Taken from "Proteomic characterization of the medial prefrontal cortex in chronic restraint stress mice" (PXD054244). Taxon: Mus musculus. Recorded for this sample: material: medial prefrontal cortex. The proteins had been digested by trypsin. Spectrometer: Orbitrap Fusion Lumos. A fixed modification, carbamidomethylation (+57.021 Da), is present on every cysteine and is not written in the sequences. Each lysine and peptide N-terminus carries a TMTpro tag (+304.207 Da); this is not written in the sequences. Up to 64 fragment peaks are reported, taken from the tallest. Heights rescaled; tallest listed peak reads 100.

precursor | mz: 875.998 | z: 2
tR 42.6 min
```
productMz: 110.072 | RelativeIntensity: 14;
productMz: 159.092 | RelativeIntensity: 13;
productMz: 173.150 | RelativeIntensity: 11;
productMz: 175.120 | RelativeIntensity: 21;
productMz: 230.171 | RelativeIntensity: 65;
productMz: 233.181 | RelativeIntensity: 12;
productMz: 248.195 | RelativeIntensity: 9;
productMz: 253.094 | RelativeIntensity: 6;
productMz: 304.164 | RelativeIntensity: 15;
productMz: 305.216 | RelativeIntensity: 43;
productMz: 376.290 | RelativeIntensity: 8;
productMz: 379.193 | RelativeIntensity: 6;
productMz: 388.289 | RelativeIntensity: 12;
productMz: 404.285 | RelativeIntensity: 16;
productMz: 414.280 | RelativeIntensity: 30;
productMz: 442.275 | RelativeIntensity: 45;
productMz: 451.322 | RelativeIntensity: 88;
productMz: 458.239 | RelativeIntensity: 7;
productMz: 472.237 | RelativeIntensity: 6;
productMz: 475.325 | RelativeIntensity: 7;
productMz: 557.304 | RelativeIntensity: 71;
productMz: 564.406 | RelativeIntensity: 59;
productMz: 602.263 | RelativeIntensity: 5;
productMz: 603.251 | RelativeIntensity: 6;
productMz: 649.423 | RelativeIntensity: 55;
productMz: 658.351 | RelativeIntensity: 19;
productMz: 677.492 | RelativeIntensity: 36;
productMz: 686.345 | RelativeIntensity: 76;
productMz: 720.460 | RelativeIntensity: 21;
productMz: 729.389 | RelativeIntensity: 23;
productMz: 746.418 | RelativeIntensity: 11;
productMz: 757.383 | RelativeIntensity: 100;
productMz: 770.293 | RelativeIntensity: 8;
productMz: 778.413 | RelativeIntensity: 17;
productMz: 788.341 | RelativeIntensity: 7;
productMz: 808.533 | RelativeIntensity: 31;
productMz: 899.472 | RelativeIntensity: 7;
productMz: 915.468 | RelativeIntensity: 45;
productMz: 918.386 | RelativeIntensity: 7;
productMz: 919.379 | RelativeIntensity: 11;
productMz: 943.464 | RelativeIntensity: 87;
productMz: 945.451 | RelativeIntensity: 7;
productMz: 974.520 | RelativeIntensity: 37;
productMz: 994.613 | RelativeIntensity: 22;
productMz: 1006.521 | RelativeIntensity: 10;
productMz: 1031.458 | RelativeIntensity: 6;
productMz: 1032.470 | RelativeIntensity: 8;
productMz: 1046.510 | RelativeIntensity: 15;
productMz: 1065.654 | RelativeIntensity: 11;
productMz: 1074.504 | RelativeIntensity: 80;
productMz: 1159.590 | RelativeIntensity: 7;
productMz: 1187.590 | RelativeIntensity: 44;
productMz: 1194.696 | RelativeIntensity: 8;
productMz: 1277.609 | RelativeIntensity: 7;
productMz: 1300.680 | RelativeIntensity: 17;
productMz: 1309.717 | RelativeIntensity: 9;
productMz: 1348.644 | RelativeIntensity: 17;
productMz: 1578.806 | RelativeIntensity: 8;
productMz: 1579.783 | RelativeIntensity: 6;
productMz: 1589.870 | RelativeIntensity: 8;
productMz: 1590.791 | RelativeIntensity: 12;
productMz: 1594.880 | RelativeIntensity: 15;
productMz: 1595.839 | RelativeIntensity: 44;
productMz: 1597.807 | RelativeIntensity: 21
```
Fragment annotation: y1 +K 451.322, y2 +L 564.406, y3 +I 677.492, y4 +M 808.533, y5 +W 994.613, y6 +A 1065.654, y7 +E 1194.696, y8 +D 1309.717, b1 +H 442.275, b2 +D 557.304, b3 +E 686.345, b4 +A 757.383, b4 2+ 379.193, b5 +W 943.464, b5 2+ 472.237, b6 +M 1074.504, b7 +I 1187.590, b8 +L 1300.680, a1 414.280, a3 658.351, a4 729.389, a5 915.468, a6 1046.510, a7 1159.590, Imm-H 110.072, Imm-W 159.092, whole tag 305.216
Likeliest peptide: HDEAWMILK
Probability: 99%
Elemental formula: C68[13C]14H129N15[15N]4O20S | Calculated monoisotopic mass: 1749.9733 Da | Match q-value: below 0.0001 | Neutral mass: 1749.981 Da | Residues the ladder does not order: none
Probable co-eluting peptide: VAGMDVELTVEER [z=2] - y1 175.120, y2 304.164, b2 475.325, b5 778.413, y8 974.520, b7 1006.521, y11 1277.609, y12 1348.644